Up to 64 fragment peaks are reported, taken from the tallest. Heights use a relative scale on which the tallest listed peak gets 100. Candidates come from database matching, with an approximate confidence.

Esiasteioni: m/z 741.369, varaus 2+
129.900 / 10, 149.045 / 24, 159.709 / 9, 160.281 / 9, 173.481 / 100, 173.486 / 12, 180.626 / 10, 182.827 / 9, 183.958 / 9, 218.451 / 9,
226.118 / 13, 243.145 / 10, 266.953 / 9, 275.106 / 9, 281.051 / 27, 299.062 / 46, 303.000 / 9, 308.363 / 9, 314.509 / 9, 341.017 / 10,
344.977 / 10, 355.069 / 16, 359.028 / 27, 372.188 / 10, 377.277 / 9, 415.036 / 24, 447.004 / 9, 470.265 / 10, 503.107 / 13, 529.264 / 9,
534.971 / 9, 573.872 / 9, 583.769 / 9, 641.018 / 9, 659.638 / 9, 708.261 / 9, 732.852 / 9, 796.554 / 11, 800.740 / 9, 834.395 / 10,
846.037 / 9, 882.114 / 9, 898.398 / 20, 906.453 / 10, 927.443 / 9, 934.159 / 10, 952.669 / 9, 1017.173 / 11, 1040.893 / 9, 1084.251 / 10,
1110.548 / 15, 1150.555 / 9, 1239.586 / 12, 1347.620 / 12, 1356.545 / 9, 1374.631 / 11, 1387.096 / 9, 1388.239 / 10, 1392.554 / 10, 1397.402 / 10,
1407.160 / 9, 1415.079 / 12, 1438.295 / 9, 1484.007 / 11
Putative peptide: NKEVIGM[Oxidation]EEFAAK (0.90)
Modified residues: oxidation on M7
Molecular formula: C64H104N16O22S
Intensity explained: 12%
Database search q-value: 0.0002
Protein: Uncharacterized protein (CHLRE_03g200250v5, A8IXQ5)
Location: 161-173
Protein's organism: Chlamydomonas reinhardtii
Matched peaks:
b2-NH3: 226.12
b2: 243.15
b3: 372.19
precursor-NH3 2+: 732.85
y8-CH4SO: 834.40
y8: 898.40
y10: 1110.55
y11: 1239.59

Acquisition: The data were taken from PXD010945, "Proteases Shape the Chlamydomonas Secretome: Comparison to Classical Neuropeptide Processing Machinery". This sample is of Chlamydomonas reinhardtii origin. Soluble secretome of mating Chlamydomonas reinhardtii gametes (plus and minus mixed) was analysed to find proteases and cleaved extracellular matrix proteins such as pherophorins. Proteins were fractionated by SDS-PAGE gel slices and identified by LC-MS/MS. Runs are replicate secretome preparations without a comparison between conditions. Experimental condition: material: soluble secretome of mating gametes; extract: SDS-PAGE gel slice, tryptic digest. Proteolysis was carried out with trypsin. Measured on Orbitrap Fusion (HCD).